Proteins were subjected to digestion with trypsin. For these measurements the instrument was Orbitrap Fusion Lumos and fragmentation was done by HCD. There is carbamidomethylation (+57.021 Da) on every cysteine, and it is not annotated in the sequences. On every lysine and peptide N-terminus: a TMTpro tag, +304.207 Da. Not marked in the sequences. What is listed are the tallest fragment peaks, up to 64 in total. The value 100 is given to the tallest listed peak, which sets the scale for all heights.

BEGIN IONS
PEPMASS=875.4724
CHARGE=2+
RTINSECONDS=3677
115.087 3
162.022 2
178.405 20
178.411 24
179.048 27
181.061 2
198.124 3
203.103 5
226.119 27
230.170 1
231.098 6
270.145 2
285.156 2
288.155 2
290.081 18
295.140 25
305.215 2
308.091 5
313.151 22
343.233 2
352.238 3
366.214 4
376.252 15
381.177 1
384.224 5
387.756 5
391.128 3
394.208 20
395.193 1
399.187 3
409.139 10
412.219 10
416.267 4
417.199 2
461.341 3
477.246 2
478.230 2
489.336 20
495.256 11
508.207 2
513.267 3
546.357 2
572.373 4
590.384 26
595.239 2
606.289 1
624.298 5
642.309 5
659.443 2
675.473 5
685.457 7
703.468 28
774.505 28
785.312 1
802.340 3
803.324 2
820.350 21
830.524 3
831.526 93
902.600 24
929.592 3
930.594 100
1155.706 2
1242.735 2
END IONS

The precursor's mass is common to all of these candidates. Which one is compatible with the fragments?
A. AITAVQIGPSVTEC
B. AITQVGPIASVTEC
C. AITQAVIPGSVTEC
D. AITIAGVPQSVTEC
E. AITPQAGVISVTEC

D

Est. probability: 99%
Identified fragments:
mz,ion
179.048,y1
198.124,PQ-CO internal
203.103,TE-CO internal
226.119,PQ internal
231.098,TE internal
270.145,SVT-H2O internal
288.155,SVT internal
290.081,y2-H2O
295.140,PQS-H2O internal
305.215,tag ion
308.091,y2
313.151,PQS internal
376.252,b1
391.128,y3-H2O
409.139,y3
412.219,VPQS internal
417.199,SVTE internal
461.341,a2
489.336,b2
508.207,y4
513.267,PQSVT internal
572.373,b3-H2O
590.384,b3
595.239,y5
642.309,PQSVTE internal
675.473,a4
685.457,b4-H2O
703.468,b4
774.505,b5
802.340,y7-H2O
803.324,y7-NH3
820.350,y7
831.526,b6
902.600,a7
930.594,b7
1155.706,b9
1242.735,b10